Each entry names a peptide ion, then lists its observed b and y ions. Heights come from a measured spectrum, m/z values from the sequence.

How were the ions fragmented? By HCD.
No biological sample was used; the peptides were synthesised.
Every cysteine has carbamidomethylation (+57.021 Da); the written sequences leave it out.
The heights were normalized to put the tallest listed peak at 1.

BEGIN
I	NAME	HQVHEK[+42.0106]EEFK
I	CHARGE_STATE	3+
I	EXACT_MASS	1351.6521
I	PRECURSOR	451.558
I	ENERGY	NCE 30
     Ion m/z    Rel. Int.          ion
    147.1128        0.410           y1
    251.6297        0.270         b4++
    266.1248        0.230           b2
    294.1812        0.510           y2
    316.1510        0.090         b5++
    361.6896        0.010         y5++
    365.1932        0.250           b3
    401.2037        0.560         b6++
    423.2238        0.070           y3
    426.2109        0.020         y6++
    465.7250        0.920         b7++
    494.7404        0.190         y7++
    502.2521        0.230           b4
    530.2463        1.000         b8++
    544.2745        0.100         y8++
    552.2664        0.120           y4
    603.7805        0.070         b9++
    608.3038        0.060         y9++
    631.2947        0.120           b5
    722.3719        0.180           y5
    801.4002        0.050           b6
    851.4146        0.200           y6
    930.4428        0.060           b7
    988.4734        0.050           y7
   1059.4854        0.070           b8
END

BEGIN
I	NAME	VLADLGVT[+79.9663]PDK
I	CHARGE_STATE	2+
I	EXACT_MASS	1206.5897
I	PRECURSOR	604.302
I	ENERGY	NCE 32
     Ion m/z    Rel. Int.          ion
    147.1128        0.180           y1
    213.1598        0.780           b2
    284.1969        0.060           b3
    359.1925        0.480           y3
    399.2238        0.170           b4
    540.2065        0.070           y4
    696.2964        0.400           y6
    809.3804        0.290           y7
    924.4074        0.310           y8
    995.4445        1.000           y9
   1108.5286        0.210          y10
END

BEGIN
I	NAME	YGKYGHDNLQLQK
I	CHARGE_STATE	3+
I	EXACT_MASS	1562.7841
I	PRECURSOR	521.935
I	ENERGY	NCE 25
     Ion m/z    Rel. Int.          ion
    147.1128        0.140           y1
    221.0921        0.070           b2
    275.1714        0.050           y2
    349.1870        0.030           b3
    353.6690        0.180         b6++
    388.2554        0.060           y3
    411.1825        0.210         b7++
    468.2039        0.110         b8++
    498.2671        0.060         y8++
    512.2504        0.030           b4
    524.7460        0.140         b9++
    526.7778        0.120         y9++
    588.7753        0.320        b10++
    608.3094        0.390        y10++
    629.3981        0.080           y5
    645.3173        0.280        b11++
    672.3569        0.310        y11++
    700.8677        1.000        y12++
    706.3307        0.030           b6
    709.3466        0.190        b12++
    743.4410        0.150           y6
    858.4680        0.180           y7
   1048.4846        0.010           b9
   1052.5483        0.010           y9
   1176.5432        0.030          b10
END

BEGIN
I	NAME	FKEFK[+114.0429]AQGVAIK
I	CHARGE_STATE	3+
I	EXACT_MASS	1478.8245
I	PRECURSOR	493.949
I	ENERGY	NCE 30
     Ion m/z    Rel. Int.          ion
    147.1128        0.540           y1
    260.1969        0.240           y2
    276.1707        0.380           b2
    331.2340        0.350           y3
    397.7134        0.190         b5++
    405.2133        0.360           b3
    430.3024        0.130           y4
    464.7823        0.120         y8++
    487.3239        1.000           y5
    497.2613        0.050         b7++
    538.3166        0.120         y9++
    552.2817        0.220           b4
    575.3062        0.060         b9++
    602.8379        0.080        y10++
    615.3824        0.500           y6
    666.8853        0.260        y11++
    686.4196        0.940           y7
    794.4196        0.100           b5
    865.4567        0.130           b6
END

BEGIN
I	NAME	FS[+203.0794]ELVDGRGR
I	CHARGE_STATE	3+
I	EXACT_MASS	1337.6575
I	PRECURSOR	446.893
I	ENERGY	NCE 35
     Ion m/z    Rel. Int.          ion
    175.1190        0.150           y1
    223.1351        1.000         y4++
    232.1404        0.160           y2
    280.6486        0.080         y5++
    386.7249        0.350         y7++
    445.2630        0.330           y4
    451.2462        0.170         y8++
    560.2899        0.140           y5
    659.3583        0.050           y6
    772.4424        0.030           y7
END

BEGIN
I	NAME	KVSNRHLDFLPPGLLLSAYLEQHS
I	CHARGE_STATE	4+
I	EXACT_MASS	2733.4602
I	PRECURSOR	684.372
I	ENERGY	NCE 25
     Ion m/z    Rel. Int.          ion
    243.1088        0.062           y2
    500.2100        0.188           y4
    524.2589        0.062         y9++
    525.6316        0.125       b14+++
    563.3262        0.188       b15+++
    601.0209        0.125       b16+++
    605.8382        0.062        b10++
    613.2940        0.250           y5
    630.0316        0.062       b17+++
    731.4017        0.312        b13++
    776.3574        0.375           y6
    787.9437        1.000        b14++
    844.4858        0.812        b15++
    847.3945        0.188           y7
    901.0278        0.125        b16++
    934.4265        0.312           y8
    980.0624        0.125        b18++
   1047.5105        0.062           y9
   1061.5940        0.062        b19++
END

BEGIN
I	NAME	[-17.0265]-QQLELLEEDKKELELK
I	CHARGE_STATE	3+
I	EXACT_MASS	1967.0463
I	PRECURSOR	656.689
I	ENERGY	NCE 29
     Ion m/z    Rel. Int.          ion
    147.1128        0.100           y1
    240.0979        0.560           b2
    260.1969        0.270           y2
    353.1819        0.530           b3
    380.2342        0.010         y6++
    389.2395        0.030           y3
    444.2816        0.090         y7++
    482.2245        0.340           b4
    501.7951        0.040         y8++
    502.3235        0.050           y4
    566.3164        0.120         y9++
    595.3086        0.100           b5
    630.8377        0.410        y10++
    687.3798        0.900        y11++
    708.3926        0.020           b6
    743.9218        1.000        y12++
    759.4611        0.050           y6
    790.4143        0.020        b13++
    808.4431        0.740        y13++
    854.9356        0.020        b14++
    864.9851        0.370        y14++
    887.5560        0.040           y7
   1002.5830        0.040           y8
   1131.6256        0.040           y9
   1260.6682        0.040          y10
   1373.7522        0.010          y11
END

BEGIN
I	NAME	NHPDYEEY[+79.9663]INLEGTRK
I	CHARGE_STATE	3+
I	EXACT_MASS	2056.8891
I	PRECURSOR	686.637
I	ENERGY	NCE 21
     Ion m/z    Rel. Int.          ion
    147.1128        0.010           y1
    252.1091        0.420           b2
    352.2085        0.020         y6++
    409.2299        0.020         y7++
    461.2831        0.050           y4
    465.7720        0.010         y8++
    564.6871        0.040         b8++
    587.2868        0.060         y9++
    590.3256        0.080           y5
    651.8081        0.020        y10++
    703.4097        0.030           y6
    734.7927        0.040        b11++
    797.8611        0.060        y12++
    817.4526        0.040           y7
    855.3746        0.030        y13++
    885.3373        0.020           b7
    903.9009        1.000        y14++
    956.3991        0.020        b15++
   1128.3669        0.040           b8
   1241.4510        0.030           b9
END

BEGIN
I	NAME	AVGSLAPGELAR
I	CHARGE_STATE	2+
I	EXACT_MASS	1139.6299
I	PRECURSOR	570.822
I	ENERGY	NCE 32
     Ion m/z    Rel. Int.          ion
    171.1128        0.180           b2
    175.1190        0.050           y1
    228.1343        0.060           b3
    246.1561        0.010           y2
    315.1663        0.060           b4
    321.6821        0.100         y6++
    357.2007        0.020         y7++
    359.2401        0.040           y3
    428.2504        0.040           b5
    499.2875        0.020           b6
    545.3042        0.050           y5
    642.3569        1.000           y6
    713.3940        0.420           y7
    826.4781        0.150           y8
    913.5101        0.050           y9
    970.5316        0.390          y10
END

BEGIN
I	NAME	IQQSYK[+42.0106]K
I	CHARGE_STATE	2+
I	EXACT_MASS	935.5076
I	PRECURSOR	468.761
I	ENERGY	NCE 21
     Ion m/z    Rel. Int.          ion
    147.1128        0.060           y1
    242.1499        0.650           b2
    317.2183        0.040           y2
    348.1898        0.020         y5++
    370.2085        0.090           b3
    412.2191        0.250         y6++
    457.2405        0.020           b4
    480.2816        0.050           y3
    567.3137        0.230           y4
    695.3723        1.000           y5
    790.4094        0.030           b6
    823.4308        0.140           y6
END

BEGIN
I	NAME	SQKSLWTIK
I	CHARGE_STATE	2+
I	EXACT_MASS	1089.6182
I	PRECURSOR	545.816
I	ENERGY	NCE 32
     Ion m/z    Rel. Int.          ion
    147.1128        0.410           y1
    216.0979        0.570           b2
    260.1969        0.190           y2
    344.1928        0.040           b3
    361.2445        0.210           y3
    416.2216        0.020         b7++
    431.2249        0.060           b4
    438.2711        0.220         y7++
    502.3004        0.020         y8++
    544.3090        0.060           b5
    547.3239        0.230           y4
    660.4079        0.170           y5
    747.4399        0.920           y6
    831.4359        0.110           b7
    875.5349        1.000           y7
    944.5200        0.040           b8
END